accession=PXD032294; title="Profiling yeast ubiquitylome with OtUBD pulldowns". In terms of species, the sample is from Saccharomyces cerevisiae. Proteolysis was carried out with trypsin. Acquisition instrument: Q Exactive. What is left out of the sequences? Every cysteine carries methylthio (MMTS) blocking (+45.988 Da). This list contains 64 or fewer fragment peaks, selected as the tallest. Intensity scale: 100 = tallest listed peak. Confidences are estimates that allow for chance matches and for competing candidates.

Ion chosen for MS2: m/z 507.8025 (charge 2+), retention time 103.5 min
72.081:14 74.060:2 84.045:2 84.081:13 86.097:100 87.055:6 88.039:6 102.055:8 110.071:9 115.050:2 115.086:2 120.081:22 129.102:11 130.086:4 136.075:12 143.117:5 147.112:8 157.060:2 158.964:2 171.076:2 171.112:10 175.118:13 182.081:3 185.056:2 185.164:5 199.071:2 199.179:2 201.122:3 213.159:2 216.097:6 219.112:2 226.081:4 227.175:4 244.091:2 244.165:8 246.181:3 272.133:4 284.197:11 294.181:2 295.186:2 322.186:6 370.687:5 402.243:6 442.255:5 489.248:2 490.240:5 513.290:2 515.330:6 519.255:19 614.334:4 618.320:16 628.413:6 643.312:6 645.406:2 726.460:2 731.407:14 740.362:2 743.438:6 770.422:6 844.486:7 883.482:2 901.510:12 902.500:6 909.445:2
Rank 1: IGTDLINIR [almost certain, 99%]
Molecular formula: C44H79N13O14; Calculated mass: 1013.5869 Da; Share of listed intensity explained: 42%; Protein match: Thiamine pyrophosphokinase (THI80, P35202); Location: 14-22; Stretches of unproven order: N7-I8
Identified fragments: 74.060 = imm. T, 86.097 = imm. L/I, 87.055 = imm. N, 88.039 = imm. D, 143.117 = a2, 171.112 = b2, 175.118 = y1, 244.165 = a3, 402.243 = y3, 442.255 = y8-H2O²⁺, 515.330 = y4, 628.413 = y5, 743.438 = y6, 844.486 = y7, 901.510 = y8